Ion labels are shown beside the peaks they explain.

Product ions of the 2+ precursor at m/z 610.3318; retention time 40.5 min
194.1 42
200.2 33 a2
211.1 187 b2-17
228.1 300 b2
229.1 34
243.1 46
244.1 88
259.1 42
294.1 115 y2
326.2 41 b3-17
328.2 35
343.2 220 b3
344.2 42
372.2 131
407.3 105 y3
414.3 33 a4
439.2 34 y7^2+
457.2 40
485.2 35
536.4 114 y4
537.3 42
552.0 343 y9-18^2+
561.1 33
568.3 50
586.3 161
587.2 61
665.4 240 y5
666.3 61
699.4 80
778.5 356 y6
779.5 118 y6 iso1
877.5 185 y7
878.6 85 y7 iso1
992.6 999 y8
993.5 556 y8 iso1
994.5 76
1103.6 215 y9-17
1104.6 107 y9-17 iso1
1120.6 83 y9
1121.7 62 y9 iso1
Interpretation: VQDVIEELFK (near certain)
Chemical formula: C56H90N12O18
Monoisotopic mass: 1218.6496 Da
Precursor error: -0.5 ppm
Share of listed intensity explained: 80%
Bond coverage: 8 of 9
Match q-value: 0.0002
Order not fixed by the main ion series: F9-K10

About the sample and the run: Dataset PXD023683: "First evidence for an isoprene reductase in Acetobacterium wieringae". The digesting enzyme was trypsin. Run on Orbitrap Fusion Lumos, fragmented with HCD. Fragment masses are of low resolution, good to about 0.5 m/z.